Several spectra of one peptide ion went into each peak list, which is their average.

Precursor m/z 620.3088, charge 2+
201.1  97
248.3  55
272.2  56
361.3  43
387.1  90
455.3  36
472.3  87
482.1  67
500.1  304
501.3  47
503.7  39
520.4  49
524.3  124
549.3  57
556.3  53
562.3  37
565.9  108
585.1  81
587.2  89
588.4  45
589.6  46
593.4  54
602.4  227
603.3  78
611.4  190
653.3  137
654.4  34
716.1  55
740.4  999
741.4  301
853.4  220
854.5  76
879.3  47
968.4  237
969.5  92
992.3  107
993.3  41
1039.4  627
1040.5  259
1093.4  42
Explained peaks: y2 248.3, y3 361.3, y4 524.3, y5 653.3, y6 740.4, y7 853.4, y8 968.4, y9 1039.4, y9^2+ 520.4, y10^2+ 585.1, b2 201.1, b3 272.2, b4 387.1, b5 500.1, b6 587.2, b7 716.1, b8 879.3, b9 992.3, b10 1093.4, b5-H2O 482.1, prec-H2O^2+ 611.4, b5 isotope 501.3, y5 isotope 654.4, y6 isotope 741.4, y7 isotope 854.5, y8 isotope 969.5, b9 isotope 993.3, y9 isotope 1040.5
Proposed peptides:
#1 AEADISEYITK - firm, 99%
Modified residues: none
Molecular formula: C54H86N12O21
Intensity explained: 84%
Backbone bonds with an ion: 10 of 10
From protein: Protein GnsB (gnsB, P77695)
Species: Escherichia coli

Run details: Taxon: Escherichia coli. The fragmentation method was CID. Fragment masses are of low resolution, good to about 0.5 m/z.